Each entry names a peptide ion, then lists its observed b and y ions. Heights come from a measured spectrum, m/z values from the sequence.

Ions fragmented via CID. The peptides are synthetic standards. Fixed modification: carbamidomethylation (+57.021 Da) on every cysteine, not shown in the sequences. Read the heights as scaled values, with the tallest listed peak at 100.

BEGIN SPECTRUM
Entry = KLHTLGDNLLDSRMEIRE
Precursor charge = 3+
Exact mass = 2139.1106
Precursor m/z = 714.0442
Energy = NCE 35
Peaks
881.44 (100) [y15++] 460.73 (97) [y7++] 949.97 (60) [y16++] 774.38 (59) [y13++]
830.92 (55) [y14++] 688.35 (42) [y11++] 862.44 (31) [b15++] 417.22 (29) [y6++]
417.25 (29) [y3+] 1006.52 (28) [y17++] 1220.66 (18) [b11+] 650.40 (15) [b6+]
765.43 (10) [b7+] 677.33 (9) [y5+] 920.46 (9) [y7+] 593.38 (9) [b5+]
745.87 (8) [y12++] 631.33 (6) [y10++] 997.04 (6) [b17++] 379.25 (6) [b3+]
732.40 (5) [b13++] 518.25 (4) [y8++] 242.19 (4) [b2+] 654.35 (3) [b12++]
480.29 (3) [b4+] 833.43 (3) [y6+] 546.29 (2) [y4+] 304.16 (2) [y2+]
297.19 (2) [b5++] 553.32 (2) [b10++] 879.47 (2) [b8+] 440.24 (2) [b8++]
383.22 (1) [b7++] 339.17 (1) [y5++] 992.55 (1) [b9+] 1035.49 (1) [y8+]
574.79 (1) [y9++] 1148.57 (1) [y9+] 1105.64 (1) [b10+] 1375.70 (1) [y11+]
1307.70 (1) [b12+] 1490.73 (1) [y12+] 1261.66 (1) [y10+] 209.13 (1) [y3++]
END SPECTRUM

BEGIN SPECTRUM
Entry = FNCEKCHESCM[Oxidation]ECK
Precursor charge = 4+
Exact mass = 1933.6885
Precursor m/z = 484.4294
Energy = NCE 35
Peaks
596.55 (100) [y13+++] 596.73 (100) [b9++] 596.87 (100) [b13+++] 558.53 (58) [y12+++]
676.74 (29) [b10++] 436.19 (27) [y3+] 543.52 (20) [b12+++] 307.14 (16) [y2+]
583.22 (16) [y4+] 553.21 (11) [b8++] 451.50 (11) [b10+++] 398.16 (10) [b9+++]
462.18 (8) [y10+++] 750.26 (7) [b11++] 262.12 (6) [b2+] 369.14 (6) [b8+++]
292.11 (6) [y4++] 415.65 (5) [y6++] 814.78 (4) [b12++] 419.48 (4) [y9+++]
628.71 (4) [y9++] 830.28 (4) [y6+] 500.51 (4) [b11+++] 372.13 (4) [y5++]
743.25 (4) [y5+] 422.15 (3) [b3+] 488.69 (2) [b7++] 692.76 (2) [y10++]
757.28 (1) [y11++] 326.13 (1) [b7+++] 551.19 (1) [b4+] 420.16 (1) [b6++]
147.11 (1) [y1+] 679.29 (1) [b5+] 340.15 (1) [b5++] 959.33 (1) [y7+]
1105.42 (1) [b8+] 839.32 (1) [b6+] 154.08 (1) [y2++] 366.13 (1) [y8+++]
1192.45 (1) [b9+] 976.38 (1) [b7+]
END SPECTRUM

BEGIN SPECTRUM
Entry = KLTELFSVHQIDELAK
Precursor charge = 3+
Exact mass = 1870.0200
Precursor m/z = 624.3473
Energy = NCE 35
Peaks
871.97 (100) [y15++] 815.43 (95) [y14++] 816.45 (54) [y7+] 477.26 (29) [y8++]
862.96 (24) [b15++] 688.39 (22) [y6+] 460.28 (21) [y4+] 706.38 (19) [b12++]
592.33 (17) [b10++] 528.30 (17) [b9++] 700.38 (16) [y12++] 953.51 (15) [y8+]
770.90 (14) [b13++] 918.53 (14) [b8+] 643.84 (14) [y11++] 764.90 (11) [y13++]
575.30 (10) [y5+] 827.45 (9) [b14++] 570.31 (8) [y10++] 331.23 (6) [y3+]
819.46 (5) [b7+] 648.87 (5) [b11++] 1139.61 (5) [y10+] 1055.59 (5) [b9+]
585.36 (3) [b5+] 732.43 (3) [b6+] 242.19 (3) [b2+] 218.15 (2) [y2+]
1052.57 (2) [y9+] 526.79 (2) [y9++] 472.28 (2) [b4+] 459.77 (2) [b8++]
1286.67 (1) [y11+] 343.23 (1) [b3+] 410.23 (1) [b7++] 1183.65 (1) [b10+]
366.72 (1) [b6++] 1399.76 (1) [y12+] 1296.73 (1) [b11+] 230.64 (1) [y4++]
1411.76 (1) [b12+] 288.16 (1) [y5++]
END SPECTRUM